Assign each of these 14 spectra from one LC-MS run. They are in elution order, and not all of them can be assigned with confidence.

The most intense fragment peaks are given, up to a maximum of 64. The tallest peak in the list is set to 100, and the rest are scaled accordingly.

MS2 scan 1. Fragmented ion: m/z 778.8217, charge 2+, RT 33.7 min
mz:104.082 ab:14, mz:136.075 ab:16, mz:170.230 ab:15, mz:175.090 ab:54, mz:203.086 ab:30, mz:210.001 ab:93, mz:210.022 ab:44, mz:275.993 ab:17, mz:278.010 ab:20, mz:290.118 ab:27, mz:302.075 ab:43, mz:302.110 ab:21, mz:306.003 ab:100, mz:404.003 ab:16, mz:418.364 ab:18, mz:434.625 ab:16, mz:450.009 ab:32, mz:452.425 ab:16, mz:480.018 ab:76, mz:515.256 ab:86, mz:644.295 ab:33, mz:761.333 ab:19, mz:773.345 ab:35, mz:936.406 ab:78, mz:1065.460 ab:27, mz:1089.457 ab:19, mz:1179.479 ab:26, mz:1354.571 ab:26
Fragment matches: 136.075 imm Y; 175.090 a2; 203.086 b2; 290.118 b3; 515.256 y5; 644.295 y6; 773.345 y7; 936.406 y8; 1065.460 y9; 1179.479 y10
Interpretation: MASSNEYEEGPGER with an M+1 precursor (prob. 99%)
Calculated monoisotopic mass: 1554.6257 Da; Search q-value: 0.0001

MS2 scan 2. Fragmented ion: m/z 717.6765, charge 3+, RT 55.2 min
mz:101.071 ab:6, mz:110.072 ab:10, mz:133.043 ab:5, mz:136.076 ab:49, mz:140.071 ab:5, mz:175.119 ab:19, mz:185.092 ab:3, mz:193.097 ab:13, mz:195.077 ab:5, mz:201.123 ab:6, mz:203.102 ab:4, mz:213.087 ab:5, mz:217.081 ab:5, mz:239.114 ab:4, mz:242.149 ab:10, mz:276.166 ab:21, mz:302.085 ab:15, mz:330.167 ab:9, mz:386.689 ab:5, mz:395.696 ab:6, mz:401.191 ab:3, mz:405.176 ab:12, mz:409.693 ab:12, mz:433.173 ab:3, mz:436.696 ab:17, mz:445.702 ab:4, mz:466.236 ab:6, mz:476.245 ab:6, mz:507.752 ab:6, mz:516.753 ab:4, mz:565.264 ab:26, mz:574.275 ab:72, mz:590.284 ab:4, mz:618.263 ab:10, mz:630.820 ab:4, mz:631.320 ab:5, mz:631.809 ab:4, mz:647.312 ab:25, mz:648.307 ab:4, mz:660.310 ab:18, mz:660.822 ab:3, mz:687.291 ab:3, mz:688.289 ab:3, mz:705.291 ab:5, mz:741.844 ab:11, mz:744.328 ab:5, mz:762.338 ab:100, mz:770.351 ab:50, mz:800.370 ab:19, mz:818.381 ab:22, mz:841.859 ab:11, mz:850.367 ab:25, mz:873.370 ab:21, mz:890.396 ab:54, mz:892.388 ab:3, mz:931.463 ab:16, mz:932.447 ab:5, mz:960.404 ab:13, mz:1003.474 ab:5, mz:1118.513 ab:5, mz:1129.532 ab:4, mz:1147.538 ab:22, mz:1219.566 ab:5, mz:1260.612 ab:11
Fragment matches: 101.071 imm Q; 110.072 imm H; 175.119 y1; 201.123 int(SI); 217.081 a2; 242.149 int(LQ); 276.166 y2; 330.167 int(ITD); 409.693 b7^2; 436.696 y8-18^2; 445.702 y8^2; 466.236 b8^2; 476.245 y4; 507.752 b9-18^2; 516.753 b9^2; 565.264 b10-18^2; 574.275 b10^2; 590.284 y5; 618.263 b5; 630.820 b11^2; 631.320 b11^2 iso1; 647.312 y6; 687.291 b6-18; 688.289 b6-18 iso1; 705.291 b6; 744.328 y7-18; 762.338 y7; 800.370 b7-18; 818.381 b7; 873.370 y8-17; 890.396 y8; 931.463 b8; 1003.474 y9; 1118.513 y10; 1129.532 b10-18; 1147.538 b10; 1219.566 y11; 1260.612 b11
Interpretation: EDVHHSIITDLQN(+0.98)GNAETR with an M+1 precursor (prob. 90%)
Calculated monoisotopic mass: 2149.0036 Da

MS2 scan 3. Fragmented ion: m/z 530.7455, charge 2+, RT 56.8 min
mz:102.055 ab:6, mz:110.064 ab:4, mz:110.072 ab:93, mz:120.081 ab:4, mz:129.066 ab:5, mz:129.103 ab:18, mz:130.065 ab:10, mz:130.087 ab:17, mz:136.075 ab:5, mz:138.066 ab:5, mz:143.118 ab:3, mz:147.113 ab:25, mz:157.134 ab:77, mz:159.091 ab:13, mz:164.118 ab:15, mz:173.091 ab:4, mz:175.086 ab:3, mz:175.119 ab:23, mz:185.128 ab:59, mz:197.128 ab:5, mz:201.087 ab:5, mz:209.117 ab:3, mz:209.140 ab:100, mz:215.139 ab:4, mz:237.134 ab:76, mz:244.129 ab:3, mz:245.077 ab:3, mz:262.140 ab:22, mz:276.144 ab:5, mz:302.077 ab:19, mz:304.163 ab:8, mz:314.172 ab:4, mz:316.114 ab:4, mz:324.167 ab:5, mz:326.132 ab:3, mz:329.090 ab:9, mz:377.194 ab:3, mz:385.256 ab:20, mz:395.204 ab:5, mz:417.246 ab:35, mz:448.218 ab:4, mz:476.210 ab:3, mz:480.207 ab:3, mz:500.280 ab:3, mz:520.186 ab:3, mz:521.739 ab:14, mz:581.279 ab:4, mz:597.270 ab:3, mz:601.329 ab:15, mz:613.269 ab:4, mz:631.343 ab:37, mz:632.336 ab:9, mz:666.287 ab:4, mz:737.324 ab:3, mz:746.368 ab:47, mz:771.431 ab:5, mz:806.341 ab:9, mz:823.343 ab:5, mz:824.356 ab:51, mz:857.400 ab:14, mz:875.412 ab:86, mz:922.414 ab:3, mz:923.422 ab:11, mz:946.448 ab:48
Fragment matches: 110.072 imm H; 129.103 y1-18; 130.087 y1-17; 147.113 y1; 159.091 imm W; 209.140 a2; 237.134 b2; 244.129 y2-18; 262.140 y2; 324.167 b3; 377.194 b4-18; 395.204 b4; 448.218 y3; 476.210 int(VSAW(+31.99)); 521.739 precursor-18^2; 613.269 b5; 666.287 y4; 737.324 y5; 806.341 y6-18; 824.356 y6; 923.422 y7
Interpretation: HVSAW(+31.99)WDK (prob. 70%) or HVSAWW(+31.99)DK (prob. 20%)

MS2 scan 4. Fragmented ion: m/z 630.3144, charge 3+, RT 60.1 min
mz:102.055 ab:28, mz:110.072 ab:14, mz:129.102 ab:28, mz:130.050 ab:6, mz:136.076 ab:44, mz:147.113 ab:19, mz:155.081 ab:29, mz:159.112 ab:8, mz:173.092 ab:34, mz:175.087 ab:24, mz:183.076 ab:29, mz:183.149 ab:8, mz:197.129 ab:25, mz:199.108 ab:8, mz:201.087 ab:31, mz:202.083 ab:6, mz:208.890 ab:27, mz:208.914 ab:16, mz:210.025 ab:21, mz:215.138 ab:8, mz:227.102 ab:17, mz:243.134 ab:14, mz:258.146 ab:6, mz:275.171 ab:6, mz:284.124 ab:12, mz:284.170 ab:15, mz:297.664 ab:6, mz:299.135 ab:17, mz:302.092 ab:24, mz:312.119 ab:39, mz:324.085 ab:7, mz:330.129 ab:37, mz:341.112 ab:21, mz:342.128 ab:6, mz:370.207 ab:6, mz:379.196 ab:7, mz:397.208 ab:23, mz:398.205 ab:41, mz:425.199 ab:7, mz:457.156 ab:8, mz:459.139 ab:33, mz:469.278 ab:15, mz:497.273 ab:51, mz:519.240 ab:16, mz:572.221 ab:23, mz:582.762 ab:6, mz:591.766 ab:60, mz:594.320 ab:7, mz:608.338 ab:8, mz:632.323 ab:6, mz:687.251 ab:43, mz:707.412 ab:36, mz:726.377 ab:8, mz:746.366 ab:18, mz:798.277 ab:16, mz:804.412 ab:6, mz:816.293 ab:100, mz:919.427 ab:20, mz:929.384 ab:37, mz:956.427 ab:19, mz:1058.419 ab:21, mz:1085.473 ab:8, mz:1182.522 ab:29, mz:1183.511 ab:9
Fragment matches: 102.055 imm E; 110.072 imm H; 129.102 y1-18; 147.113 y1; 197.129 b2; 284.170 y2; 299.135 int(PSN); 312.119 int(AEQ(+0.98)-18); 330.129 int(AEQ(+0.98)); 342.128 int(PED); 370.207 a4; 398.205 b4; 457.156 int(PEDD); 469.278 a5; 497.273 b5; 582.762 y10-18^2; 591.766 y10^2; 594.320 b6; 608.338 int(PSNVPL); 707.412 b7; 726.377 y6; 746.366 y13^2; 956.427 y8; 1085.473 y9; 1182.522 y10
Interpretation: VPSNVPLPEDDAEQ(+0.98)LHK (prob. 90%)
Calculated monoisotopic mass: 1887.9214 Da; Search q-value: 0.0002

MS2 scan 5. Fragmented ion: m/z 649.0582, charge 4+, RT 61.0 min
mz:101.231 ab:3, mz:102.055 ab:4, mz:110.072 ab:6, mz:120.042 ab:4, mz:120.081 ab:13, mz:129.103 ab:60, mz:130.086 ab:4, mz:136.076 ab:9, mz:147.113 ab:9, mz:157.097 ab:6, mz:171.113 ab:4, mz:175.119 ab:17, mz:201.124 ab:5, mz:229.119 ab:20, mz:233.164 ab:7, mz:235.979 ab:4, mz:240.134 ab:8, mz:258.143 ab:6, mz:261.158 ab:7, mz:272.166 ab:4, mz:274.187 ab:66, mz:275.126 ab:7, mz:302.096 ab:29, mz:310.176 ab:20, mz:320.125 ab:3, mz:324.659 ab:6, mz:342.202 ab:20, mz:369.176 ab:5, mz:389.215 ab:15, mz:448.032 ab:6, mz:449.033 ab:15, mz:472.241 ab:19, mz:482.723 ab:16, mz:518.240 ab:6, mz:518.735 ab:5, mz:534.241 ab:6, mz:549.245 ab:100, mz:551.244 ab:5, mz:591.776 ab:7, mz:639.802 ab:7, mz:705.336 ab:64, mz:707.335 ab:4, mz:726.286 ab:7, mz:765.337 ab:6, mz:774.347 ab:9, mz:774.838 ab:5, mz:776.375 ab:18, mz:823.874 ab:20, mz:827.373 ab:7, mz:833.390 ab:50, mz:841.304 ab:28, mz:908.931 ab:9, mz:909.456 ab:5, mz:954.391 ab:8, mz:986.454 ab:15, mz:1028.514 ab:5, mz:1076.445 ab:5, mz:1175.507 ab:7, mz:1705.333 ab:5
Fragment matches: 102.055 a1; 129.103 int(GV-28); 157.097 int(GV); 171.113 int(LG); 175.119 y1; 201.124 int(EV-28); 229.119 int(EV); 240.134 b2-18; 258.143 b2; 274.187 y2; 275.126 y4^2; 324.659 y5^2; 369.176 b3-18; 389.215 y3; 472.241 int(VKED); 549.245 y4; 705.336 y6; 765.337 b13-18^2; 774.347 b13^2; 776.375 y7; 823.874 b14^2; 833.390 y8; 908.931 b16^2; 1028.514 y10-17; 1076.445 b9; 1175.507 b10
Interpretation: EKETDENTEVKEDVLGAGVC(+57.02)DVR with an M+1 precursor (prob. 99%)
Calculated monoisotopic mass: 2591.2021 Da; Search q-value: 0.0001

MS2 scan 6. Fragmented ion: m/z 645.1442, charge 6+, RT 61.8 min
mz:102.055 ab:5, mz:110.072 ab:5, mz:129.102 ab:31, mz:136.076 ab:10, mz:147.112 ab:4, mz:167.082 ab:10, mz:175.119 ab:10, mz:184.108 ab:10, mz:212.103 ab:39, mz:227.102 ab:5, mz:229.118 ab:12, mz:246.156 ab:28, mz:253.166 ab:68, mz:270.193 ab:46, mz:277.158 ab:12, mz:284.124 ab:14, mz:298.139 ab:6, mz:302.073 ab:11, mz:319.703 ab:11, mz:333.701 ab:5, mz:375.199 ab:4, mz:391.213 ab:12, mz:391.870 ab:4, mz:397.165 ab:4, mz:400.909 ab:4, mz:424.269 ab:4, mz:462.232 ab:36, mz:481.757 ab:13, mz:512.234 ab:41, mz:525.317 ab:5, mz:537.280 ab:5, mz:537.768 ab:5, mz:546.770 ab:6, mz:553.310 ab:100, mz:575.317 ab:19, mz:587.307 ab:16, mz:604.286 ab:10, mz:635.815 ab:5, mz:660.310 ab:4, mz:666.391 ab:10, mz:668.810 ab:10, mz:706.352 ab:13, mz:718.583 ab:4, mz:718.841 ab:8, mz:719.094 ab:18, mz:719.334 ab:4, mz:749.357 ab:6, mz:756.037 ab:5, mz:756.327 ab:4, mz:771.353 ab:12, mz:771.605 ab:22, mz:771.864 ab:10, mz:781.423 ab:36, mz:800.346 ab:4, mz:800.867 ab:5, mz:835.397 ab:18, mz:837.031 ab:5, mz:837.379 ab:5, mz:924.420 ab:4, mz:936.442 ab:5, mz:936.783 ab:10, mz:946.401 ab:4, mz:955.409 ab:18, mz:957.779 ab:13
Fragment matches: 102.055 imm E; 175.119 y1; 184.108 int(PN-28); 212.103 int(PN); 227.102 int(PE); 229.118 int(ID); 246.156 y2; 253.166 b2-17; 270.193 b2; 277.158 b5^2; 284.124 int(PGE); 298.139 int(PEA); 333.701 b6^2; 375.199 y3; 391.213 b7^2; 424.269 b4; 462.232 y4; 512.234 int(PGEID); 525.317 a5; 537.280 int(PARPD); 537.768 y9-18^2; 546.770 y9^2; 553.310 b5; 575.317 y5; 604.286 y10^2; 666.391 b6; 668.810 y11^2; 706.352 y6; 781.423 b7; 835.397 y7; 946.401 y16-18^2; 955.409 y16^2; 957.779 y25^3
Interpretation: LRPGEIDPNPEAKPARPDPVDM(+15.99)DEDEKEMLSEAR with an M+3 precursor (prob. 95%)
Calculated monoisotopic mass: 3861.8149 Da; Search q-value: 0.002

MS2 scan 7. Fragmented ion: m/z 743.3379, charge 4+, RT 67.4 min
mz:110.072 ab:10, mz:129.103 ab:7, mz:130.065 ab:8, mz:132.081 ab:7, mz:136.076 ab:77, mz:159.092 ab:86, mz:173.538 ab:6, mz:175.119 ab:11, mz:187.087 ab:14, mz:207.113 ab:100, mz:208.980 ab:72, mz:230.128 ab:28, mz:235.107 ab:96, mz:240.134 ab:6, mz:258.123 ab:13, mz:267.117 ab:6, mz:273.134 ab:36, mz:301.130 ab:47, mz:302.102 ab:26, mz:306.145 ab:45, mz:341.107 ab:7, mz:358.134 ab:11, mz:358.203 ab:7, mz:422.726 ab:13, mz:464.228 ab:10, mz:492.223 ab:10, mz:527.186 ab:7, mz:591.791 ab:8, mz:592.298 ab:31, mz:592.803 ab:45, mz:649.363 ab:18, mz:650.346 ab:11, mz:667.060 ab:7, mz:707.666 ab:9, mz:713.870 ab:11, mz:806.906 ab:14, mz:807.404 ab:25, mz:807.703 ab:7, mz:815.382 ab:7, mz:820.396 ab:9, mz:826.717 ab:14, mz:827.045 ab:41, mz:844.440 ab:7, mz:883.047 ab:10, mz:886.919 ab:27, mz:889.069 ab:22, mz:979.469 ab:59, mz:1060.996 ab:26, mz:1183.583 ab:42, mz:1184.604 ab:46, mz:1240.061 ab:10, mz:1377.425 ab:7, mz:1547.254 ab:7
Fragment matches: 136.076 imm Y; 159.092 imm W; 175.119 y1; 207.113 a2; 230.128 int(AW-28); 235.107 b2; 258.123 int(AW); 301.130 int(WGG); 306.145 b3; 358.134 int(GGNE); 358.203 y6^2; 422.726 y7^2; 464.228 a4; 492.223 b4; 649.363 y11^2; 707.666 y18^3; 713.870 y12^2; 806.906 y14^2; 807.404 y14^2 iso1; 807.703 y21^3; 826.717 y22^3; 827.045 y22^3 iso1; 844.440 y7; 886.919 y15^2; 979.469 y17^2; 1060.996 y18^2
Interpretation: AYAWGGNEYGQC(+57.02)GEEPLKDEMGRPVR with an M+1 precursor (prob. 90%) or AYAWGGN(+0.98)EYGQC(+57.02)GEEPLKDEMGRPVR (prob. 5%)
Calculated monoisotopic mass: 2968.3232 Da; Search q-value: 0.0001

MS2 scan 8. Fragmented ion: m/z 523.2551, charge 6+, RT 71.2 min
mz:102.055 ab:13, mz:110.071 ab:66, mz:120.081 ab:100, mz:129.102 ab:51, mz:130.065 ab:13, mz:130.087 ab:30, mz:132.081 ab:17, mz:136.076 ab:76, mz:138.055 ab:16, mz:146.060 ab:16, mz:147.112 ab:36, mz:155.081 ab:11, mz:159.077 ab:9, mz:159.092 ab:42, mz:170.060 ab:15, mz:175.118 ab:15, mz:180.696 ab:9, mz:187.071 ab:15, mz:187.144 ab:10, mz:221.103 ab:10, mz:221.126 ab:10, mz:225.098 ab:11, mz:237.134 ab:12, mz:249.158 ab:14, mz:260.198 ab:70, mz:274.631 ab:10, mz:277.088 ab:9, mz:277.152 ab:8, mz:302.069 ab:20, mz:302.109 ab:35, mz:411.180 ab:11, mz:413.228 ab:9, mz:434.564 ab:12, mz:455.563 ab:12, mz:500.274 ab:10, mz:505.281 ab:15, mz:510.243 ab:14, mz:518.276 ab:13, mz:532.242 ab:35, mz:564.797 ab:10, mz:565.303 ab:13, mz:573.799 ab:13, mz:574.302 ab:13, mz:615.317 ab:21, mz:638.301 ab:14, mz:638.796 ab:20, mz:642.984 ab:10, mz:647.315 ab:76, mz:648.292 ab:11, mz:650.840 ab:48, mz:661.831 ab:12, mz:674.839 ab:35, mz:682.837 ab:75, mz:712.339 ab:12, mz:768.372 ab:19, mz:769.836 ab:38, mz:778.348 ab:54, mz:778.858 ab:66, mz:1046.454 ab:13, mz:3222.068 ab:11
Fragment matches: 102.055 imm E; 110.071 imm H; 120.081 imm F; 129.102 y1-18; 130.087 y1-17; 147.112 y1; 159.092 imm W; 225.098 int(SH); 237.134 int(HV); 260.198 y2; 411.180 b3; 455.563 y11^3; 500.274 y4-18; 510.243 b4; 518.276 y4; 532.242 int(PATFD); 564.797 y9-18^2; 565.303 y9-18^2 iso1; 573.799 y9^2; 574.302 y9^2 iso1; 638.301 b11-18^2; 638.796 y10-17^2; 647.315 b11^2; 650.840 y11-64^2; 682.837 y11^2; 778.348 b13^2
Interpretation: WSHVTFEHPATFDTLAM(+15.99)EENKKEEIK with an M+1 precursor (prob. 90%)
Calculated monoisotopic mass: 3132.4863 Da; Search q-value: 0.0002

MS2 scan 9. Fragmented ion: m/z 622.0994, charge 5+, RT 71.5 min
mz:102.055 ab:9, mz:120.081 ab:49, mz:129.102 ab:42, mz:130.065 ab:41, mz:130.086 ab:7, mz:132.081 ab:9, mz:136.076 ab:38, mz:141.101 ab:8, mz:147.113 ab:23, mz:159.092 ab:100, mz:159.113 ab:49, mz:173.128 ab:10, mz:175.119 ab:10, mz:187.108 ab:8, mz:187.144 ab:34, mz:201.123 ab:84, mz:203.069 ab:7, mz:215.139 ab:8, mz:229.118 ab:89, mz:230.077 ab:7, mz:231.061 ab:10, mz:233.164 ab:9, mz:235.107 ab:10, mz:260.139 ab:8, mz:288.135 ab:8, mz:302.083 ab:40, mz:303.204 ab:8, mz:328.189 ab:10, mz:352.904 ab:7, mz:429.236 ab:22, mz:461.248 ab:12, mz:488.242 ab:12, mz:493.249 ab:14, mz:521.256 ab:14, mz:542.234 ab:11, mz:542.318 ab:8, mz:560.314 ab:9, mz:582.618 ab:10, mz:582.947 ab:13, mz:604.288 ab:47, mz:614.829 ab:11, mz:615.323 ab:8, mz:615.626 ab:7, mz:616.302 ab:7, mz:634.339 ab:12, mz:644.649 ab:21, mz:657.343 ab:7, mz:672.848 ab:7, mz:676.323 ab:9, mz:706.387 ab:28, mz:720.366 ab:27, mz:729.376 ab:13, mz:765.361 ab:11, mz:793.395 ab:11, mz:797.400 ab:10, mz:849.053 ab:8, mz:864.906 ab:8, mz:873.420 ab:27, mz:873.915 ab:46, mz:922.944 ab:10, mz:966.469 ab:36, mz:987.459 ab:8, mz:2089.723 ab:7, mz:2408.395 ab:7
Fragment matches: 102.055 imm E; 129.102 y1-18; 130.086 y1-17; 136.076 imm Y; 147.113 y1; 159.092 imm W; 187.108 y2-17; 187.144 int(TL-28); 201.123 a2; 215.139 int(TL); 229.118 b2; 230.077 int(DGG); 260.139 int(TW-28); 288.135 int(TW); 328.189 b3; 429.236 b4; 542.318 b5; 582.618 y14^3; 614.829 y10^2; 615.626 y15^3; 644.649 y16^3; 657.343 b6; 706.387 y6; 720.366 y12-17^2; 793.395 y13^2; 864.906 y14-17^2; 873.420 y14^2; 873.915 y14^2 iso1; 922.944 y15^2; 966.469 y16^2; 987.459 b10
Interpretation: VEVTLDGGDTWSVC(+57.02)ELDHQEKPNKYGK with an M+2 precursor (prob. 99%)
Calculated monoisotopic mass: 3103.4557 Da; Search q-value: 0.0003

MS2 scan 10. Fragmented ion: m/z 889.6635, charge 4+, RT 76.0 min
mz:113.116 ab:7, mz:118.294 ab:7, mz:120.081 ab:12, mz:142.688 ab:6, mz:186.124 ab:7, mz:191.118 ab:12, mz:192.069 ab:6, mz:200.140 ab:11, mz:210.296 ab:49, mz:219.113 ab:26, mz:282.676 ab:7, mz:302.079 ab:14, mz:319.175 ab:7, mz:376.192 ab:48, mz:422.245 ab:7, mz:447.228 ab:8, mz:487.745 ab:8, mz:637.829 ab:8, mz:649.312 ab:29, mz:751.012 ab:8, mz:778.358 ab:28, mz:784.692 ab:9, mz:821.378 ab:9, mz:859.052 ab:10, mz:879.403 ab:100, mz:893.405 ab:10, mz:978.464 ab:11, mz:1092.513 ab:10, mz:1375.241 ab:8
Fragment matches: 120.081 imm F; 191.118 a2; 219.113 b2; 319.175 y3; 376.192 y4; 447.228 b4; 649.312 y6; 778.358 y7; 859.052 b24^3; 879.403 y8; 893.405 b17^2; 978.464 y9; 1092.513 y10
Interpretation: AFLDVHEQEGSHAGGIHLEM(+15.99)TGQNVTEC(+57.02)IGGSR with an M+3 precursor (prob. 85%)
Calculated monoisotopic mass: 3551.6158 Da; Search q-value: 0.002

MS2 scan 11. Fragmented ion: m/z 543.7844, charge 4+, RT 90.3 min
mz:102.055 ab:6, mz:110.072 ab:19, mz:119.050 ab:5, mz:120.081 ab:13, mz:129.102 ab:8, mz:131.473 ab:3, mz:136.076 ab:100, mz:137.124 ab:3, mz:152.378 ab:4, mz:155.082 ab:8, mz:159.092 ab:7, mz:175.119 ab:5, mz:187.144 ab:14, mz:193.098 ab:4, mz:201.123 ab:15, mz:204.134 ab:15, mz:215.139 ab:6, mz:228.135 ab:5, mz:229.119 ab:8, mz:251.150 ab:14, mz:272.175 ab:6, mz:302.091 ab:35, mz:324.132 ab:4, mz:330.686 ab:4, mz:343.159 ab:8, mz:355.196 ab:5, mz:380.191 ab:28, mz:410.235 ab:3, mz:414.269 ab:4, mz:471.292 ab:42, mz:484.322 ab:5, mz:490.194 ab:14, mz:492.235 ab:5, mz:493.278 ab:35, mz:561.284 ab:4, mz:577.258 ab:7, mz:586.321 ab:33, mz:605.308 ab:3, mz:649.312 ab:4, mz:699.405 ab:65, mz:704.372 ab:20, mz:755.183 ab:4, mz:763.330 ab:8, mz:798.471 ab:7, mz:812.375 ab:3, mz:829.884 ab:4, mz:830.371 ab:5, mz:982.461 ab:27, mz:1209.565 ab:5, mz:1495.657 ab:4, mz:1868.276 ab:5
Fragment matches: 102.055 imm E; 110.072 imm H; 129.102 y1-18; 136.076 imm Y; 155.082 int(PG); 201.123 int(DI-28); 204.134 y2; 228.135 int(IN); 229.119 int(DI); 251.150 b2; 343.159 int(DIN); 380.191 b3; 414.269 y4; 471.292 y5; 490.194 int(PGGYD); 493.278 b4; 586.321 y6; 699.405 y7; 704.372 b7; 798.471 y8; 982.461 b9
Interpretation: IHELPGGYDINYVIDGPIGK with an M+2 precursor (prob. 90%) or IHELPGGYDIN(+0.98)YVIDGPIGK with an M+1 precursor (prob. 10%)
Calculated monoisotopic mass: 2169.1106 Da; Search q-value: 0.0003

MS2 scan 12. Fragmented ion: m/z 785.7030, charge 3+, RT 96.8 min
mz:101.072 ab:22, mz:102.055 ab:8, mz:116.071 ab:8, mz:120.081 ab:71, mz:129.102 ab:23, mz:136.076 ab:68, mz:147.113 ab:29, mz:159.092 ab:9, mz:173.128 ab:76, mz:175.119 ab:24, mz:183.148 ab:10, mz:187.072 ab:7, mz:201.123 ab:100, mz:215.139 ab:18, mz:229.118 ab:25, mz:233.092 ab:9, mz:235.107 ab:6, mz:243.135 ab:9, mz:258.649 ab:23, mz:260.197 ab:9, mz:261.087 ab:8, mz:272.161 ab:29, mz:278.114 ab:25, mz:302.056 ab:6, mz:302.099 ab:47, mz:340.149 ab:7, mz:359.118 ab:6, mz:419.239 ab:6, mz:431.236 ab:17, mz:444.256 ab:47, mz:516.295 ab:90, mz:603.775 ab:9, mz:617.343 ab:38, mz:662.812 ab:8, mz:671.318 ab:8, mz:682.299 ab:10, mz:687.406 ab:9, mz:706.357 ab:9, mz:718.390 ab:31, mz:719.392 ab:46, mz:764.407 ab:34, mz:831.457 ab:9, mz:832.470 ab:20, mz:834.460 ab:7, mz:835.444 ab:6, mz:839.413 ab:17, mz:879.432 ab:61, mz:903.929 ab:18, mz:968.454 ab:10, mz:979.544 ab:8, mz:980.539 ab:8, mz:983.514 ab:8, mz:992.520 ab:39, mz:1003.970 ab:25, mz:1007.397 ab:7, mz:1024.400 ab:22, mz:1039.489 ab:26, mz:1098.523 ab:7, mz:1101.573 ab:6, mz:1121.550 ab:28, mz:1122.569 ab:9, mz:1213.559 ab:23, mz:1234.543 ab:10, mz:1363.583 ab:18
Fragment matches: 102.055 imm E; 120.081 imm F; 136.076 imm Y; 175.119 y1; 201.123 int(ID-28); 215.139 int(IE-28); 229.118 int(ID); 243.135 int(IE); 258.649 y4^2; 261.087 b2-17; 278.114 b2; 419.239 y3; 516.295 y4; 617.343 y5; 682.299 b12^2; 764.407 y6; 879.432 y7; 992.520 y8; 1003.970 y17^2; 1024.400 b9; 1039.489 y18^2; 1121.550 y9; 1234.543 b11; 1363.583 b12
Interpretation: YNAN(-17.03)GYDKDPIEIDFTPPFR (prob. 70%)

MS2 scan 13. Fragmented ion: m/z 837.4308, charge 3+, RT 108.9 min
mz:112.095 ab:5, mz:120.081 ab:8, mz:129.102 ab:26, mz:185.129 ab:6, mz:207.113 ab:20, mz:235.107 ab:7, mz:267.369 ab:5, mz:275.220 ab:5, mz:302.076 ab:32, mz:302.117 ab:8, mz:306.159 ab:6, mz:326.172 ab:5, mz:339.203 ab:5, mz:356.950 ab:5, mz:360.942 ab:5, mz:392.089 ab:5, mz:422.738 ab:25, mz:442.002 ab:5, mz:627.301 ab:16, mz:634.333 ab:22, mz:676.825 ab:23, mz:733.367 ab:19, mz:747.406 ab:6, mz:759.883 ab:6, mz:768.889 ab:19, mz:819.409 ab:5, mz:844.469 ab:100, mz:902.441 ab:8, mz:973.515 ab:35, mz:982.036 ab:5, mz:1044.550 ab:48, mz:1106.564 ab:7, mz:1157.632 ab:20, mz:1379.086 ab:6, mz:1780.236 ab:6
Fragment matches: 185.129 int(LA); 306.159 y2; 339.203 b3-18; 422.738 y7^2; 634.333 y5; 676.825 b11^2; 733.367 b12^2; 759.883 b13-18^2; 768.889 b13^2; 844.469 y7; 973.515 y8; 1044.550 y9; 1157.632 y10
Interpretation: LKDDLDHTWEVLAEPIQTVMR with an M+1 precursor (prob. 90%)
Calculated monoisotopic mass: 2508.2683 Da; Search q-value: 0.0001

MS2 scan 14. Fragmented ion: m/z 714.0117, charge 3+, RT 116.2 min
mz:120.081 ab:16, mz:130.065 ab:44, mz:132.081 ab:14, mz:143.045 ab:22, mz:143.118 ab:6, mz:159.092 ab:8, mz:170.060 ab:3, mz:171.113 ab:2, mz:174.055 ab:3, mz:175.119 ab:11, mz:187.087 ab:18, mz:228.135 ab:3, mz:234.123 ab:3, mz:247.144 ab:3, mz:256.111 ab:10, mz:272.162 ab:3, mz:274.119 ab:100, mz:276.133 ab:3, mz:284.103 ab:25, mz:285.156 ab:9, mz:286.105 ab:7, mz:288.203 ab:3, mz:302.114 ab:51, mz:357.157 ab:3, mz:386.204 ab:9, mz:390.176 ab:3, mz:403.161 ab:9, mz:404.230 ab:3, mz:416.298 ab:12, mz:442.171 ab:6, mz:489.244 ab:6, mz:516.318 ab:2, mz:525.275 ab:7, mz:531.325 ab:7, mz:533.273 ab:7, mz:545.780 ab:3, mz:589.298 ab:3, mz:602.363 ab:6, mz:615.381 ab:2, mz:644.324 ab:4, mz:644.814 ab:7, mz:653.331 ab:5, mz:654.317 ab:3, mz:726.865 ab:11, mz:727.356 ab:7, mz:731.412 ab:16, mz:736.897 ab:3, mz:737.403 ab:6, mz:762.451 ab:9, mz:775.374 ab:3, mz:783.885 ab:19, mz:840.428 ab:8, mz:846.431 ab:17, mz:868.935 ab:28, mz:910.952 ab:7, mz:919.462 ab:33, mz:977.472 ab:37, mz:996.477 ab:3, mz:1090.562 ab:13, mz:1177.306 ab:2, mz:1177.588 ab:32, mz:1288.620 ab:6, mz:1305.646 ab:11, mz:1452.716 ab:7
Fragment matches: 120.081 imm F; 143.118 int(GL-28); 159.092 imm W; 171.113 int(GL); 175.119 y1; 228.135 int(LN); 272.162 int(TGL); 274.119 a2; 276.133 int(FQ); 284.103 b2-18; 285.156 int(GLN); 288.203 y2; 302.114 b2; 386.204 int(TGLN); 390.176 int(NFQ); 403.161 b3; 416.298 y3; 442.171 b4-18; 489.244 y8^2; 531.325 y4; 545.780 y9^2; 589.298 y10^2; 602.363 y5; 644.324 y11-18^2; 644.814 y11-17^2; 653.331 y11^2; 726.865 y12^2; 731.412 y6; 775.374 y13-17^2; 783.885 y13^2; 840.428 y14^2; 846.431 y7; 868.935 y15^2; 910.952 y16-17^2; 919.462 y16^2; 977.472 y8; 1090.562 y9; 1177.588 y10; 1288.620 y11-17; 1305.646 y11; 1452.716 y12
Interpretation: DWTGLNFQSIMDEADKIR with an M+1 precursor (prob. 99%)
Calculated monoisotopic mass: 2138.0103 Da; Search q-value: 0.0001

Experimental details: The sample was sourced from Arabidopsis thaliana. Tissues homogenized, trypsin digested; full proteome fractionated by hydrophilic strong anion exchange (24 fractions), phosphopeptides IMAC-enriched and basic RP fractionated; native SEC (Superose 6, 80 fractions); DDA on Q Exactive HF. Sample conditions: strain: Columbia-0; genotype: wild type. Proteins were digested with trypsin. Setup: Q Exactive HF, HCD.